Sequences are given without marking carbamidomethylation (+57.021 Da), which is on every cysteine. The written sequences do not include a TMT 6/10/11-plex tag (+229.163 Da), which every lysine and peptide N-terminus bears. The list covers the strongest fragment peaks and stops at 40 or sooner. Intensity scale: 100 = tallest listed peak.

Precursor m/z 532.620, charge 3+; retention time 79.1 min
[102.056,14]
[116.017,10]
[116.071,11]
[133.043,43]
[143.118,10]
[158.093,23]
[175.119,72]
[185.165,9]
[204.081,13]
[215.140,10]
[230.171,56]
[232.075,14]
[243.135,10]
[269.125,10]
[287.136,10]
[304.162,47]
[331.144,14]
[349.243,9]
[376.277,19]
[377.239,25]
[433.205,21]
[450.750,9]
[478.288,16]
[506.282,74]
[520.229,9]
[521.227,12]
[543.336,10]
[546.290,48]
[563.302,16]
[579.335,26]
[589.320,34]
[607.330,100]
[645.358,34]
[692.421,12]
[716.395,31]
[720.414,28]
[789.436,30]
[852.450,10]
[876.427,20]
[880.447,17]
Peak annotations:
y1: 175.119
y2: 304.162
y3: 433.205
y4: 546.290
y5: 645.358
y6: 716.395
y7: 876.427
b1: 377.239
b2: 506.282
b3: 607.330
b4: 720.414
b5: 880.447
y1-NH3: 158.093
y2-NH3: 287.136
b3-H2O: 589.320
a1: 349.243
a2: 478.288
a3: 579.335
a4: 692.421
a5: 852.450
internal CA-CO: 204.081
internal TL: 215.140
internal CA: 232.075
internal LE: 243.135
internal CAV: 331.144
immonium E: 102.056
immonium C(cam): 133.043
cleaved tag: 230.171
Candidates, best first: {"FETLCAVLEER": "90%"}
Explained intensity: 84%; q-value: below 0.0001; Protein's organism: Mus musculus; Measured neutral mass: 1594.838 Da

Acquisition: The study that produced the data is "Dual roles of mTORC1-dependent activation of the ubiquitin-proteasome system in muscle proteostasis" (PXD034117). The sample originates from Mus musculus. The sample was digested using trypsin. The experiment used Q Exactive HF as its mass spectrometer.